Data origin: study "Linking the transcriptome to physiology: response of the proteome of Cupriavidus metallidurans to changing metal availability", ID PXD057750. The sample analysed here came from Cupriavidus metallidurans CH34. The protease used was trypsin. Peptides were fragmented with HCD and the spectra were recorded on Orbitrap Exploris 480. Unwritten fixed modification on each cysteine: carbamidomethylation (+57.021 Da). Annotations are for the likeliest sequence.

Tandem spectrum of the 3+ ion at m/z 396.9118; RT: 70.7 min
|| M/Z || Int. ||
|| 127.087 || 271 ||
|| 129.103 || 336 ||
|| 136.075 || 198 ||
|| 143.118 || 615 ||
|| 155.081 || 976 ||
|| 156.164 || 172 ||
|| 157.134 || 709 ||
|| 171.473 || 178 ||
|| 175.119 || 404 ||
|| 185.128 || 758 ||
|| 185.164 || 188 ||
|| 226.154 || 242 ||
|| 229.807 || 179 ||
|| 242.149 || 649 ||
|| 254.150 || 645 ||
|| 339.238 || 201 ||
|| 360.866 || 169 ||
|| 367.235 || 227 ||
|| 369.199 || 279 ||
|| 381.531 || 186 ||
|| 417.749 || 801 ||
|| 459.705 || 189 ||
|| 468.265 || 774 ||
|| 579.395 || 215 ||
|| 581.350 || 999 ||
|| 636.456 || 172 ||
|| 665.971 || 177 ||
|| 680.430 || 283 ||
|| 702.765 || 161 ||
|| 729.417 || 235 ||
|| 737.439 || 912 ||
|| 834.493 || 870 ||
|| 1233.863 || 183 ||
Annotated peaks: 127.087 = internal PG-CO, 155.081 = internal PG, 157.134 = a2, 175.119 = y1, 185.128 = b2, 242.149 = b3, 254.150 = internal PGV, 367.235 = internal IPGV, 369.199 = y3, 417.749 = y8^2+, 468.265 = y4, 581.350 = y5, 737.439 = y7, 834.493 = y8
Proposed sequence: LAGIPGVIVHGR - 99%
Chemical formula: C54H93N17O13; Calculated monoisotopic mass: 1187.7139 Da; Mass error: -0.3 ppm; Explained intensity: 68%; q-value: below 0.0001; From protein: Proline iminopeptidase (Rmet_4027, Q1LG31); Residues: 255-266; Taxon: Cupriavidus metallidurans; Residues the ladder does not order: L1-A2, G6-V7, H10-G11